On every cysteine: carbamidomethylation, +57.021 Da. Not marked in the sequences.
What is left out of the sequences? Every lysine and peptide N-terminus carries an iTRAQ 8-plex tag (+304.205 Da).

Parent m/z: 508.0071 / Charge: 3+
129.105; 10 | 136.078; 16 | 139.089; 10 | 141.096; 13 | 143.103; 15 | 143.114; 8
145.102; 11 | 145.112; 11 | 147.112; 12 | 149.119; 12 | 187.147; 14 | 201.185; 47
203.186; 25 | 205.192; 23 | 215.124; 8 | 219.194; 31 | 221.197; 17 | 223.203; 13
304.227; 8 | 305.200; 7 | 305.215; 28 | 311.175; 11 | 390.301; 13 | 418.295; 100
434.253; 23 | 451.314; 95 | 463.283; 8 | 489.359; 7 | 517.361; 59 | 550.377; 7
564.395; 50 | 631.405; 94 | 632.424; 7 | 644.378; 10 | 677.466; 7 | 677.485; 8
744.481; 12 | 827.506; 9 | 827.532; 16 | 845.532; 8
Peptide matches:
- LVNITIIK, very high
Elemental formula: C57[13C]14H128N16[15N]2O17
Mass error: -7.9 ppm
Backbone bonds with an ion: 7 of 7
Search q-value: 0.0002
Source protein: Integrin beta (ITGB4, A0ABI8ACR6)
Protein positions: 979-986
Species: Felis catus
Order not shown by the fragments: none
Ion assignments:
a1 390.301
b1 418.295
y1 451.314
a2 489.359
b2 517.361
y2 564.395
b3 631.405
y3 677.485
b4 744.481
b5-H2O 827.532
b5 845.532

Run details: The biological source of the sample is Felis catus. Sample details: time: 7 days post-infection. Digestion was done with trypsin. Acquired on TripleTOF 5600.